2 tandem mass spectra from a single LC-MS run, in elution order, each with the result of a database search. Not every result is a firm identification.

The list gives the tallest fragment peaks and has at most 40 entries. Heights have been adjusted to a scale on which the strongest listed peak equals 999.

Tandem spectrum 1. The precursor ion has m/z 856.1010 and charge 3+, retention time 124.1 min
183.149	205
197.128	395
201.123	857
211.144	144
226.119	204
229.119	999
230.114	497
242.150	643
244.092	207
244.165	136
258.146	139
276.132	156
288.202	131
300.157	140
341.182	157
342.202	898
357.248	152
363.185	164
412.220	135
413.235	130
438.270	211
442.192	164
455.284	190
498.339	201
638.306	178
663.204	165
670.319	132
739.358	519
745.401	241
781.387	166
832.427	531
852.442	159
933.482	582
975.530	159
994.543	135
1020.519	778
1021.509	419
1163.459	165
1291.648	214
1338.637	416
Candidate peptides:
#1 DLLLAGC[+57.0215]SWSAVSALSTSSC[+57.0215]PLLR picked at isotope +2, strong
Calculated mass: 2563.2774 Da
Bond coverage: 10 of 23
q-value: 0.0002
Protein match: Lysine-specific demethylase 2A (KDM2A, Q9Y2K7)
Peak identities: [(183.149, "PL-CO internal"), (201.123, "a2"), (211.144, "PL internal"), (229.119, "b2"), (242.150, "LAG internal"), (258.146, "SAV internal"), (288.202, "y2"), (342.202, "b3"), (455.284, "b4"), (498.339, "y4"), (745.401, "y6"), (832.427, "y7"), (933.482, "y8"), (1020.519, "y9"), (1291.648, "y12")]

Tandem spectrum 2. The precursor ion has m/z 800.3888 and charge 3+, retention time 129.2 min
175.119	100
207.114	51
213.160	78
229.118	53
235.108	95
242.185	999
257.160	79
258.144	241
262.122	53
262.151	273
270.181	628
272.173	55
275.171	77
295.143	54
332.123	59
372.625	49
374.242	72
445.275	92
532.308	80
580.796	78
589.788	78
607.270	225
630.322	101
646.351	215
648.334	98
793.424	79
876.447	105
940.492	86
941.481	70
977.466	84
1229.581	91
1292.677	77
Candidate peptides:
#1 [+57.0215]-VIFSGSLDFFSDSFFNSAVQK, moderate
Peak identities: [(207.114, "FS-CO internal"), (229.118, "LD internal"), (235.108, "FS internal"), (242.185, "a2"), (257.160, "y2-H2O"), (258.144, "y2-NH3"), (270.181, "b2"), (275.171, "y2"), (295.143, "FF internal"), (374.242, "y3"), (445.275, "y4"), (532.308, "y5"), (630.322, "b6-H2O"), (646.351, "y6"), (648.334, "b6"), (793.424, "y7"), (876.447, "b8"), (940.492, "y8"), (1229.581, "y11")]

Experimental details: Taxon: Homo sapiens. Recorded for this sample: strain: VM-CUB-1; material: cultured cells; genotype: empty vector control; health: urothelial carcinoma; medium: DMEM GlutaMAX with 10% fetal calf serum. Cleaved with trypsin. Which instrument and fragmentation? Q Exactive and HCD.